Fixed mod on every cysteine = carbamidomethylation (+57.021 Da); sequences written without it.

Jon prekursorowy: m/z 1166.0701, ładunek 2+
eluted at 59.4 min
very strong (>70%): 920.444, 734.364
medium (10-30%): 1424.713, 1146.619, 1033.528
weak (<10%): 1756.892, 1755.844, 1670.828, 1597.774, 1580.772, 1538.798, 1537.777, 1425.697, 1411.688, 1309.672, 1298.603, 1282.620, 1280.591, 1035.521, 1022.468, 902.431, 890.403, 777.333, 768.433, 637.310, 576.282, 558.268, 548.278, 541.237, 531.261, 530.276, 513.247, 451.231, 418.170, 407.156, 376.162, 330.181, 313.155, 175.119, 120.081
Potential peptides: {"FGGNSISMIDYLIWPWFER": 0.99}
Formula: C112H155N25O28S | Mass error: +2.7 ppm | From protein: Glutathione S-transferase omega-1 (GSTO1, P78417) | Residues: 165-183 | Species: Homo sapiens
Annotated peaks:
  175.119 y1
  451.231 y3
  637.310 y4
  734.364 y5
  920.444 y6
  1033.528 y7
  1146.619 y8
  1309.672 y9
  1424.713 y10
  1537.777 y11
  1755.844 y13
  1035.521 y16++
  376.162 b4
  576.282 b6
  1022.468 b10
  1298.603 b12
  1411.688 b13
  1597.774 b14
  902.431 y6-H2O
  558.268 b6-H2O
  777.333 b8-NH3
  890.403 b9-NH3
  1280.591 b12-H2O
  1580.772 b14-NH3
  120.081 F immonium

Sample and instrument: The analysed material came from Homo sapiens. Fragmentation used: HCD.